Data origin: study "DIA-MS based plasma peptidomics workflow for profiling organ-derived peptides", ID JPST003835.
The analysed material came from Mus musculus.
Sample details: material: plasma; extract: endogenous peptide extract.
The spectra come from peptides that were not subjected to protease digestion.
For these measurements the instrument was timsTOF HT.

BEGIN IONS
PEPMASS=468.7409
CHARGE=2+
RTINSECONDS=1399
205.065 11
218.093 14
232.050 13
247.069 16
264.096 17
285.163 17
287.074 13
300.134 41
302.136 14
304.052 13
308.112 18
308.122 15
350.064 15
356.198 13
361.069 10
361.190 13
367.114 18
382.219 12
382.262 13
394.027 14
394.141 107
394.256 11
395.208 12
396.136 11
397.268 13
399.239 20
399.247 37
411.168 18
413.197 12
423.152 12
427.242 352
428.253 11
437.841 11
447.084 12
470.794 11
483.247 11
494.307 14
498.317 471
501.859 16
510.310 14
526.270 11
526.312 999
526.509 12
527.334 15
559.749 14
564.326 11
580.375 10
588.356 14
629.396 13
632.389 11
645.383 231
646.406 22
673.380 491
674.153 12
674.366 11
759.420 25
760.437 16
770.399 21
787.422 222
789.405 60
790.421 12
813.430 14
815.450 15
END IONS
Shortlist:
* RGAAAVFNM 99%
Modified residues: none
Bond coverage: 6 of 8
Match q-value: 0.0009
Species: Mus musculus
Stretches of unproven order: R1-A3
Identified fragments: b3 285.163, b4 356.198, internal VFN 361.190, y3-NH3 394.141, a5 399.247, y3 411.168, b5 427.242, a6 498.317, b6 526.312, a7 645.383, b7 673.380, b8-NH3 770.399, b8 787.422